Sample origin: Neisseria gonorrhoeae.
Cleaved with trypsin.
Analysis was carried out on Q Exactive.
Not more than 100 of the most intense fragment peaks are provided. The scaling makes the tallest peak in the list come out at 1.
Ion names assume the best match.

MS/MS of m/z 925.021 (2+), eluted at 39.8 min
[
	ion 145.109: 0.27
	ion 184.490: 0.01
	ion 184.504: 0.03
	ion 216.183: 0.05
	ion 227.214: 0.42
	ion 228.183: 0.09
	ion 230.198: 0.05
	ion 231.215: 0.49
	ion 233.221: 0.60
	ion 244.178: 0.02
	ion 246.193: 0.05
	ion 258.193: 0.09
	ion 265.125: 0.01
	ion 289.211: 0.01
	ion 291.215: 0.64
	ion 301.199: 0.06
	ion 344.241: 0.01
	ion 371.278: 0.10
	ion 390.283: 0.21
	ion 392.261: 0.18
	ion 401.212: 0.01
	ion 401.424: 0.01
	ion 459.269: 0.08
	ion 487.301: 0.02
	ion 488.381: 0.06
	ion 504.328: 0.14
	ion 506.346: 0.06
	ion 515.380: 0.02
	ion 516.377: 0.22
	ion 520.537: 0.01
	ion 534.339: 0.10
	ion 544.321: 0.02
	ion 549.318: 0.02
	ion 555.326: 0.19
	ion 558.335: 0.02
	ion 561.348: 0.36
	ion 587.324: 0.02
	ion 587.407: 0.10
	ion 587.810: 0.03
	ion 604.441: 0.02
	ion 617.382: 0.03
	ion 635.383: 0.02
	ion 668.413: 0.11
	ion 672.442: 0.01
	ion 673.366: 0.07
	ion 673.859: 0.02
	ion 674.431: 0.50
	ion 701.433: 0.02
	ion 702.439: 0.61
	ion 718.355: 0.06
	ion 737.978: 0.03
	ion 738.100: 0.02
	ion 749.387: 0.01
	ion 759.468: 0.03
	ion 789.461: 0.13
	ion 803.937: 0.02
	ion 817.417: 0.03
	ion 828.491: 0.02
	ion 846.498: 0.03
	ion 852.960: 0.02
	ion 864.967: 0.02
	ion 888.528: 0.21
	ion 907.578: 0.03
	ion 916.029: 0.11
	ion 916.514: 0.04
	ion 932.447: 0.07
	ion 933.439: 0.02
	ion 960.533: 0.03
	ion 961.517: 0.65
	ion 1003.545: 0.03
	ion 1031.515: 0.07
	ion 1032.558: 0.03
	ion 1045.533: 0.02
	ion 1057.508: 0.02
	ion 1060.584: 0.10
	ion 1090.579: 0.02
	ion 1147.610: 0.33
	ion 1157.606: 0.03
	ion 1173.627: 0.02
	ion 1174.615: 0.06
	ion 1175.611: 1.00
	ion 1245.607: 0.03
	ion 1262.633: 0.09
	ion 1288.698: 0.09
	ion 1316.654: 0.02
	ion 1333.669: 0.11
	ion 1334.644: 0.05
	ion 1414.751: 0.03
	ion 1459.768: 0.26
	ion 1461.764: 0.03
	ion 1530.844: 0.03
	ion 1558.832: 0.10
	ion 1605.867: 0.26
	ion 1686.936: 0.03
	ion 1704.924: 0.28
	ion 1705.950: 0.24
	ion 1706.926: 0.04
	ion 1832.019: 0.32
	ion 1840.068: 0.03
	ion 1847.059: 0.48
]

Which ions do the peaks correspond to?
291.215 = y(1)+ +K[+144.1021], 390.283 = y(2)+ +V, 504.328 = y(3)+ +N, 561.348 = y(4)+ +G, 674.431 = y(5)+ +I, 789.461 = y(6)+ +D, 888.528 = y(7)+ +V, 1003.545 = y(8)+ +D, 1090.579 = y(9)+ +S, 1147.610 = y(10)+ +G, 1262.633 = y(11)+ +D, 1333.669 = y(12)+ +A, 1605.867 = y(13)+ +K[+144.1021], 244.178 = b(1)+ +[+144.1021]-V, 516.377 = b(2)+ +K[+144.1021], 587.407 = b(3)+ +A, 702.439 = b(4)+ +D, 759.468 = b(5)+ +G, 846.498 = b(6)+ +S, 961.517 = b(7)+ +D, 1060.584 = b(8)+ +V, 1175.611 = b(9)+ +D, 1288.698 = b(10)+ +I, 673.366 = b(11)++ +G, 1459.768 = b(12)+ +N, 1558.832 = b(13)+ +V, 487.301 = y(3)-NH3+, 544.321 = y(4)-NH3+, 1245.607 = y(11)-NH3+, 1316.654 = y(12)-NH3+, 828.491 = b(6)-H2O+, 1157.606 = b(9)-H2O+, 216.183 = a(1)+, 488.381 = a(2)+, 1530.844 = a(13)+, 916.029 = parent-H2O++, 916.514 = parent-NH3++, 344.241 = int(K[+144.1021]A), 459.269 = int(K[+144.1021]AD), 145.109 = tag ion

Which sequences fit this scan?
[+144.1021]-VK[+144.1021]ADGSDVDIGNVK[+144.1021]
Probability: 0.99

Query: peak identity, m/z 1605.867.
The signal at m/z 1605.867 is annotated y(13)+: the last 13 residues (KADGSDVDIGNVK), charge 1+.